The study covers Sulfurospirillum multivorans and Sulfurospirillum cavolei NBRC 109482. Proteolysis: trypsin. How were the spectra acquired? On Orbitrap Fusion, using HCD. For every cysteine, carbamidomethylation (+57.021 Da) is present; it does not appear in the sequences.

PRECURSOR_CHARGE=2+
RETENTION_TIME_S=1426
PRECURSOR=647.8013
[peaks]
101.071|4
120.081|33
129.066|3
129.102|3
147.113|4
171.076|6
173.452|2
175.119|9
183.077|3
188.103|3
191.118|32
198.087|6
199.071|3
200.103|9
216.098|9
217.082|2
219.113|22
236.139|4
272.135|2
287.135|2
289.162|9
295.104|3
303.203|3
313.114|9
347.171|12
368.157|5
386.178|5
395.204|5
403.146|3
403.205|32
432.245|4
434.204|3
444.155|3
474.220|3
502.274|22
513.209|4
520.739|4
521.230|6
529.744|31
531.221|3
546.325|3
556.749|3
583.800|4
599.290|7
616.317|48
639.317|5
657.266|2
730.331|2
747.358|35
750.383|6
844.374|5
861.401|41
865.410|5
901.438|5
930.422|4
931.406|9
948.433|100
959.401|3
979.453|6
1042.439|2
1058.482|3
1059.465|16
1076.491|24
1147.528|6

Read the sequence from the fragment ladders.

The 2+ precursor ion, m/z 647.8013, has neutral mass 1293.588 Da.

Start at 19.018 (water plus a proton) and follow the y series from the C-terminus:
y1 175.119: +156.101 = R
y2 289.162: +114.043 = N
y3 403.205: +114.043 = N
y4 502.274: +99.069 = V
y5 616.317: +114.043 = N
y6 747.358: +131.041 = M
y7 861.401: +114.043 = N
y8 948.433: +87.032 = S
y9 1076.491: +128.058 = Q
y10 1147.528: +71.037 = A
Mass difference, last y ion to MH+: 147.07 = F

The b-ion series, read from the N-terminus, with a start of 1.007 (one proton):
b2 219.113: +218.106 = possibly A + F
b3 347.171: +128.058 = Q
b4 434.204: +87.033 = S

With a calculated mass of 1293.588 Da, FAQSNMNVNNR is the matched peptide.

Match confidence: 99%
Fragment assignments:
101.07  Q immonium
120.08  F immonium
175.12  y1+
188.10  int QS-CO
191.12  a2+
198.09  int QS-H2O
200.10  int AQ
216.10  int QS
219.11  b2+
272.14  y2-NH3+
287.14  int AQS
289.16  y2+
347.17  b3+
386.18  y3-NH3+
403.21  y3+
434.20  b4+
502.27  y4+
529.74  y9-H2O++
531.22  b5-NH3+
599.29  y5-NH3+
616.32  y5+
730.33  y6-NH3+
747.36  y6+
844.37  y7-NH3+
861.40  y7+
930.42  y8-H2O+
931.41  y8-NH3+
948.43  y8+
1058.48  y9-H2O+
1059.47  y9-NH3+
1076.49  y9+
1147.53  y10+